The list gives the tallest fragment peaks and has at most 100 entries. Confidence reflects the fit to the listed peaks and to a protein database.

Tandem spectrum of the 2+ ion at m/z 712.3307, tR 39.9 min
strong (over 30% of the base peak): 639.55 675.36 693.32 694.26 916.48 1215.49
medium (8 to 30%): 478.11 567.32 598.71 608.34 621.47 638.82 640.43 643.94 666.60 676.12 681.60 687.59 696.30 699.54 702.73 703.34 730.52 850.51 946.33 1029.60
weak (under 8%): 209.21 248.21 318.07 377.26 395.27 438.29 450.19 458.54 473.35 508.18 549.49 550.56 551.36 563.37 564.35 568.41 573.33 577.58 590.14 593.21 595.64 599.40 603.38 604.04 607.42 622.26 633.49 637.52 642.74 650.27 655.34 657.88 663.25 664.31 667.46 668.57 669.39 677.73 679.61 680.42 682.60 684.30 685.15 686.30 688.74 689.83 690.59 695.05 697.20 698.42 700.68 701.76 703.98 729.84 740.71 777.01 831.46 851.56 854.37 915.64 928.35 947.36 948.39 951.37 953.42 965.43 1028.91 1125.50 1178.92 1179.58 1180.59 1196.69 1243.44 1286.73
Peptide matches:
  HAWIWHDC[Carbamidomethyl]HR[Label:13C(6)]	0.99
Modifications: carbamidomethylation on C8 and a heavy SILAC label on R10; Calculated mass: 1422.6459 Da; Cleavages seen: 8 of 9; Source protein: Lysyl oxidase homolog 2 (Loxl2, P58022); Location: 620-629; Stretches of unproven order: W5-H6
Peak labels:
318.07 y2
478.11 y3
508.18 b4
593.21 y4
608.34 y8++
643.94 y9++
703.34 prec-H2O++
831.46 b6
916.48 y6
928.35 b7-H2O
946.33 b7
947.36 b7 13C
1029.60 y7
1215.49 y8
1243.44 b9

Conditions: Derived from Mus musculus. The protease used was trypsin. Acquisition was done on LTQ Orbitrap. Fragments were measured at unit resolution, so match them within 0.5 m/z.